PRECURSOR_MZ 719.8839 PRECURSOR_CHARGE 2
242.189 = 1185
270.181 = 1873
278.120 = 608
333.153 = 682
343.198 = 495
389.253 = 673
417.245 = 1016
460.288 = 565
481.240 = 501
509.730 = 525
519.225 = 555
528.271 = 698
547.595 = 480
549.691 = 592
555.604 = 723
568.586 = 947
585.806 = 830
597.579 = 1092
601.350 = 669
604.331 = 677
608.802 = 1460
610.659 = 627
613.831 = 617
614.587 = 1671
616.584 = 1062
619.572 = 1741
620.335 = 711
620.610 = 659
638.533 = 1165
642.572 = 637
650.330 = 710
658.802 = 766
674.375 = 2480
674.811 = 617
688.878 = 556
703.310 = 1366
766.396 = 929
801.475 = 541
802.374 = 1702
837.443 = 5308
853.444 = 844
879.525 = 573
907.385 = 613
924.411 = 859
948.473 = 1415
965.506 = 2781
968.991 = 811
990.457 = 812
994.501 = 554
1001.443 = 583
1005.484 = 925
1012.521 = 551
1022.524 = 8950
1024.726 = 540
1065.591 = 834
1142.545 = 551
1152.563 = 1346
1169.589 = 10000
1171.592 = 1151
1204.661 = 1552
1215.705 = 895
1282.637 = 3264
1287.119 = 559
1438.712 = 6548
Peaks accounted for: 242.19: a_2, 270.18: b_2, 333.15: int FGQ, 389.25: a_3, 417.25: b_3, 674.38: y_7, 837.44: y_8, 948.47: y_9-NH3, 965.51: y_9, 1005.48: y_10-NH3, 1022.52: y_10, 1152.56: y_11-NH3, 1169.59: y_11
First choice: [+57.0215]-VLFGQYAGSNVVK
Conf.: very low
Could also be: -
Measured neutral mass: 1437.753 Da

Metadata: Proteins were proteolysed with trypsin. Instrument for these spectra: timsTOF Pro.